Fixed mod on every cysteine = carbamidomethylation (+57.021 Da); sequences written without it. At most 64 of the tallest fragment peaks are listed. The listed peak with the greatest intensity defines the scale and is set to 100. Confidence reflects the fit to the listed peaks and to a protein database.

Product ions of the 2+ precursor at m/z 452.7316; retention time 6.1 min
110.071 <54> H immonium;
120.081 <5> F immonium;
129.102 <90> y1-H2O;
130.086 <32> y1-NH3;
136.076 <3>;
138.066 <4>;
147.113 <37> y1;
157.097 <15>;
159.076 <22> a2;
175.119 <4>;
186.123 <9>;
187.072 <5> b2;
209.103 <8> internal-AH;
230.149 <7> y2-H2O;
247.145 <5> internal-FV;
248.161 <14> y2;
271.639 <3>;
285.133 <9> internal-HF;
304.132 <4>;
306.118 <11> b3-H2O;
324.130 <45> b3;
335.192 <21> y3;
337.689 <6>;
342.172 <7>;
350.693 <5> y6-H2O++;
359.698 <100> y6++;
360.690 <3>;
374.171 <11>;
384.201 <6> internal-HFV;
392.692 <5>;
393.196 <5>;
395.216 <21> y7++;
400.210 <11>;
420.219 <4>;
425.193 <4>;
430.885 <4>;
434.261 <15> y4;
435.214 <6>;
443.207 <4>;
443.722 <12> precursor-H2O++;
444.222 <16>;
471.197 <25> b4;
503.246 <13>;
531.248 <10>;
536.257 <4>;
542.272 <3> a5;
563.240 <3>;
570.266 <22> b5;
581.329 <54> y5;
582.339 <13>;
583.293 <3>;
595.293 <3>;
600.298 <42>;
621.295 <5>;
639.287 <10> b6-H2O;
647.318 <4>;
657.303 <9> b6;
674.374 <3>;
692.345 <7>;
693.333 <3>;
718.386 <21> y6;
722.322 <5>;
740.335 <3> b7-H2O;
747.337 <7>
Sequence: DAHFVSTK
Certainty: firm, 99%
Modifications: none
Molecular formula: C40H61N11O13
Calculated monoisotopic mass: 903.4450 Da
Explained intensity: 73%
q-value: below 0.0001
Observed mass: 903.449 Da
Likely co-fragmented peptide: GVM[+15.9949]PPGSDK [z=2] - 157.097 b2; 304.132 b3; 503.246 y5; 600.298 y6; 747.337 y7

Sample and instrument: The sample under study is from Scophthalmus maximus. Sample conditions: material: liver lipid droplets; time: 48 hours post-injection; treatment: PBS injection (control). Cleavage enzyme: trypsin. MS instrument: Q Exactive HF | fragmentation: HCD.